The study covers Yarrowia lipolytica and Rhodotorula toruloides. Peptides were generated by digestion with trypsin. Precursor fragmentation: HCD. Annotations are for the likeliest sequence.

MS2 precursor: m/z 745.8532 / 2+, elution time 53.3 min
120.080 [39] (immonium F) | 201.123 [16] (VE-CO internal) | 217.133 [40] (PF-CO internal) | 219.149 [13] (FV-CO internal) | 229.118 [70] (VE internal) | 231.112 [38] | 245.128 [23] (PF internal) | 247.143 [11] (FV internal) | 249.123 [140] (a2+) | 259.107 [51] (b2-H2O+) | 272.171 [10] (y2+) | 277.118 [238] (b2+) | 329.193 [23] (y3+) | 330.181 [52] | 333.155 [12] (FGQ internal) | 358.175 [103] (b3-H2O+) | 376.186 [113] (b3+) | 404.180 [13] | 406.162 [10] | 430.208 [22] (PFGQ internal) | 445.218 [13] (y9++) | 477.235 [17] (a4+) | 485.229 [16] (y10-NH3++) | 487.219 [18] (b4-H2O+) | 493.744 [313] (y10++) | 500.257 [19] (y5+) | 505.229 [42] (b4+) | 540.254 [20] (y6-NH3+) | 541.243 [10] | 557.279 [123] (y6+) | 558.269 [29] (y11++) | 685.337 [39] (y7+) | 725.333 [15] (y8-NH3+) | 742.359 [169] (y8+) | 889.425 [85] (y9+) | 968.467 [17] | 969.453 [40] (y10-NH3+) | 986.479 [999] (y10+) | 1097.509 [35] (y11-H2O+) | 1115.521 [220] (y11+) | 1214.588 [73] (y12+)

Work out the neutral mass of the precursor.
From (m/z − 1.00728) × 2 we get 1489.692 Da.

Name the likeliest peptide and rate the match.
#1 EFVEPFGQGGNGPR 0.99

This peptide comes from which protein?
protein-serine/threonine phosphatase (Rt10032_c13g5019, A0A511KKU1, Rhodotorula toruloides), residues 2348 to 2361; number of other genes with the same peptide: 3.

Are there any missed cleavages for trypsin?
There are none.

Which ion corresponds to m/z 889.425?
The peak at m/z 889.425 is y9+: the last 9 residues (FGQGGNGPR), charge 1+.